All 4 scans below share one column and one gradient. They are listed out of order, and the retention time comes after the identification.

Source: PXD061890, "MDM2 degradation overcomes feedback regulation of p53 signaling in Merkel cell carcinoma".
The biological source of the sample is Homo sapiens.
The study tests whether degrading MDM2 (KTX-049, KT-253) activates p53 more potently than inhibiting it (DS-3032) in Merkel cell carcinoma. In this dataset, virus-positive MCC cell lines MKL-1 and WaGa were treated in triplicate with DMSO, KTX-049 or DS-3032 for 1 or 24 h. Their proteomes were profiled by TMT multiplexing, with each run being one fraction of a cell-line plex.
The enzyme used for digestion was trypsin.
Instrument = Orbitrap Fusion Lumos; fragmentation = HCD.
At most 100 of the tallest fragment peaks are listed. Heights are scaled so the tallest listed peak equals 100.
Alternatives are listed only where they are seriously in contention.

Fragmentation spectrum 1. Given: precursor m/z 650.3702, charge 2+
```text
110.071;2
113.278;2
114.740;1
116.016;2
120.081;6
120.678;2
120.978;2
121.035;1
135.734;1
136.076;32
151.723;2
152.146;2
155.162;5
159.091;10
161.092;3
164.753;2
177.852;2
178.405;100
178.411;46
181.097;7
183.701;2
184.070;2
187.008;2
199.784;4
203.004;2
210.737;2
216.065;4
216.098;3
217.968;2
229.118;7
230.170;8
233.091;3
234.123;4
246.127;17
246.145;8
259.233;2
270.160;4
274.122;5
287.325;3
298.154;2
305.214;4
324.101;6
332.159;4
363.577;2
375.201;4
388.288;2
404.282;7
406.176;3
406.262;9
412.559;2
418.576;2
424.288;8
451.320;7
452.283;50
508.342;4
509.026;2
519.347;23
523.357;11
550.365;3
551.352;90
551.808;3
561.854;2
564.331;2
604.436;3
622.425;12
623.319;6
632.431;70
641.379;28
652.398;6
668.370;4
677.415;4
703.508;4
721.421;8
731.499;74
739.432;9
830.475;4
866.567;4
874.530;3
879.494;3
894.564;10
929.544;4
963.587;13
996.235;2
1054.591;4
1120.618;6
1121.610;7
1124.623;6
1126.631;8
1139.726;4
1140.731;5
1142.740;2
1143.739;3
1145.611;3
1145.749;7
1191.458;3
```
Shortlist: {"(tmtpro)-TILVYC(cam)LN": 0.98}
Explained peaks:
- 136.076: Imm-Y
- 229.118: y2-NH3
- 246.145: y2
- 305.214: whole tag
- 406.176: y3
- 406.262: b1
- 519.347: b2
- 604.436: a3
- 632.431: b3
- 703.508: a4
- 731.499: b4
- 866.567: a5
- 894.564: b5
- 1054.591: b6
Elution time: 66.1 minutes

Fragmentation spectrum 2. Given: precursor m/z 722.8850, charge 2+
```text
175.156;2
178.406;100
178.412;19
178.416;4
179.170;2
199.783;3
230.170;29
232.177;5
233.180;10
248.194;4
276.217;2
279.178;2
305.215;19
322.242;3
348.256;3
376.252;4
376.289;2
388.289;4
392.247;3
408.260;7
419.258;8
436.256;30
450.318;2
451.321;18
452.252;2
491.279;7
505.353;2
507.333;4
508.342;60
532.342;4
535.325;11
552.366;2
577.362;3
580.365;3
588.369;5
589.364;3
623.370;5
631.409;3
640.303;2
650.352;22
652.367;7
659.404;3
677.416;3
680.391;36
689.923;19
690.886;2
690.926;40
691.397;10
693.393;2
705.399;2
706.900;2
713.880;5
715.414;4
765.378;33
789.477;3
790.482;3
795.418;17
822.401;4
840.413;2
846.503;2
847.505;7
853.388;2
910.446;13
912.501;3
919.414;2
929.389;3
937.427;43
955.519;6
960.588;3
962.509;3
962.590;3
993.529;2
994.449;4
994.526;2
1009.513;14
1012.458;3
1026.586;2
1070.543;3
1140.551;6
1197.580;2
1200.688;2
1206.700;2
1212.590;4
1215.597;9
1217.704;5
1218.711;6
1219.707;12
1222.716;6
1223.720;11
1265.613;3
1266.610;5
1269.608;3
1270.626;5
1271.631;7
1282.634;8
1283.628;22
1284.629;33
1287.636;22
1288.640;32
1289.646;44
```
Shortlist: {"(tmtpro)-MVDDGN(deam)GK(tmtpro)": 0.99}
Explained peaks:
- 305.215: whole tag
- 408.260: a1
- 436.256: b1
- 451.321: y1
- 507.333: a2
- 508.342: y2
- 535.325: b2
- 623.370: y3
- 650.352: b3
- 680.391: y4
- 713.880: precursor-H2O++
- 765.378: b4
- 795.418: y5
- 822.401: b5
- 910.446: y6
- 919.414: b6-H2O
- 937.427: b6
- 994.449: b7
- 1009.513: y7
Elution time: 15.2 minutes

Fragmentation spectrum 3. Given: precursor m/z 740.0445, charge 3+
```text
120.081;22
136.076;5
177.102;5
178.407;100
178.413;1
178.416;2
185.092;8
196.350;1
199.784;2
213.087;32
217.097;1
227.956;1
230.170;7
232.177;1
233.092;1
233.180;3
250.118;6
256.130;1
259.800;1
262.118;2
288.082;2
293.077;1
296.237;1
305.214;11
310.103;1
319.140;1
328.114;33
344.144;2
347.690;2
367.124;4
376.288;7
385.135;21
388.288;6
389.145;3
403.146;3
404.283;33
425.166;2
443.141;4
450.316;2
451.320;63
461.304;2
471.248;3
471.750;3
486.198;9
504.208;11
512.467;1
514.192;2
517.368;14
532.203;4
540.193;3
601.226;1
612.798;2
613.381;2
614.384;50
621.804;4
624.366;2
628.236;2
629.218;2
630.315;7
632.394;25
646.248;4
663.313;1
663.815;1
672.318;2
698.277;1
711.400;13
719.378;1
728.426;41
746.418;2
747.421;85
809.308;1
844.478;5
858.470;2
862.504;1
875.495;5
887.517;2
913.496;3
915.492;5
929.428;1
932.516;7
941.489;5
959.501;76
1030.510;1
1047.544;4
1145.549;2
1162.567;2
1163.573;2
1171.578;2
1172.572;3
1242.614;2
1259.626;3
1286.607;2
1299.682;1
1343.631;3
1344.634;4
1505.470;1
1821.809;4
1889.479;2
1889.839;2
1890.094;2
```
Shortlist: {"(tmtpro)-VLDDPDPDDGFNYK(tmtpro)": 0.99}
Explained peaks:
- 120.081: Imm-F
- 136.076: Imm-Y
- 185.092: int. DP-CO
- 213.087: int. DP
- 262.118: int. FN
- 288.082: int. DDG
- 305.214: whole tag
- 319.140: int. GFN
- 328.114: int. DDP
- 344.144: int. LDD
- 376.288: a1
- 385.135: int. PDDG
- 404.283: b1
- 425.166: int. DPDP
- 443.141: int. DDPD
- 451.320: y1
- 517.368: b2
- 532.203: int. PDDGF
- 540.193: int. PDPDD
- 614.384: y2
- 621.804: y8-NH3++
- 630.315: y8++
- 632.394: b3
- 646.248: int. PDDGFN
- 711.400: y3-NH3
- 728.426: y3
- 747.421: b4
- 844.478: b5
- 858.470: y4-NH3
- 875.495: y4
- 915.492: y5-NH3
- 932.516: y5
- 941.489: b6-H2O
- 959.501: b6
- 1030.510: y6-NH3
- 1047.544: y6
- 1145.549: y7-NH3
- 1162.567: y7
- 1163.573: y7 M+1
- 1171.578: b8
- 1172.572: b8 M+1
- 1259.626: y8
- 1286.607: b9
- 1343.631: b10
- 1344.634: b10 M+1
Elution time: 51.8 minutes

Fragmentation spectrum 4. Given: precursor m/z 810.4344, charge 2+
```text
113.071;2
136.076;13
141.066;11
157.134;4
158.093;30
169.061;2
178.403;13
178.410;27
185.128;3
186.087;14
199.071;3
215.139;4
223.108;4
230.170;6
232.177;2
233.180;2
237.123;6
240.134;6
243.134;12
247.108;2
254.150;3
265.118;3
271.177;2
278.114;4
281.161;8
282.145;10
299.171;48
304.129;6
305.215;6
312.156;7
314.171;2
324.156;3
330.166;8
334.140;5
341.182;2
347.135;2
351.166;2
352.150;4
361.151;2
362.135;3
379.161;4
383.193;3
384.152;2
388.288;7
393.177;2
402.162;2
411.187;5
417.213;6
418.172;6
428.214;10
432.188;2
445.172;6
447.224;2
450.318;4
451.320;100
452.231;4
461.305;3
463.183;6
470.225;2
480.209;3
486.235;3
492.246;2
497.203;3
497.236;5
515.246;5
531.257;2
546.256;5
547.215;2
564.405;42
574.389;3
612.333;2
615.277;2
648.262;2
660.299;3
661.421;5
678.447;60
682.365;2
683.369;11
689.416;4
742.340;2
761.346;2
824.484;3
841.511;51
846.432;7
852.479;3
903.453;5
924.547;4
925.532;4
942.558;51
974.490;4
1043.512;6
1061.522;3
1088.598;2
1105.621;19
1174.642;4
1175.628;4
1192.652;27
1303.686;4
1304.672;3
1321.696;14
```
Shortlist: {"NALESYTYNIK(tmtpro)": 0.99}
Explained peaks:
- 136.076: Imm-Y
- 157.134: int. AL-CO
- 158.093: a2
- 169.061: b2-NH3
- 185.128: int. AL
- 186.087: b2
- 215.139: int. LE-CO
- 237.123: int. YT-CO
- 243.134: int. LE
- 247.108: int. YT-H2O
- 265.118: int. YT
- 271.177: a3
- 278.114: int. YN
- 281.161: b3-H2O
- 282.145: b3-NH3
- 299.171: b3
- 305.215: whole tag
- 312.156: int. LES-H2O
- 314.171: int. ALE
- 330.166: int. LES
- 334.140: int. SYT-H2O
- 352.150: int. SYT
- 361.151: int. TYN-H2O
- 379.161: int. TYN
- 411.187: b4-NH3
- 428.214: b4
- 451.320: y1
- 492.246: int. TYNI
- 497.236: b5-H2O
- 515.246: b5
- 564.405: y2
- 660.299: b6-H2O
- 661.421: y3-NH3
- 678.447: y3
- 761.346: b7-H2O
- 824.484: y4-NH3
- 841.511: y4
- 924.547: y5-H2O
- 925.532: y5-NH3
- 942.558: y5
- 1088.598: y6-NH3
- 1105.621: y6
- 1174.642: y7-H2O
- 1175.628: y7-NH3
- 1192.652: y7
- 1303.686: y8-H2O
- 1304.672: y8-NH3
- 1321.696: y8
Elution time: 34.3 minutes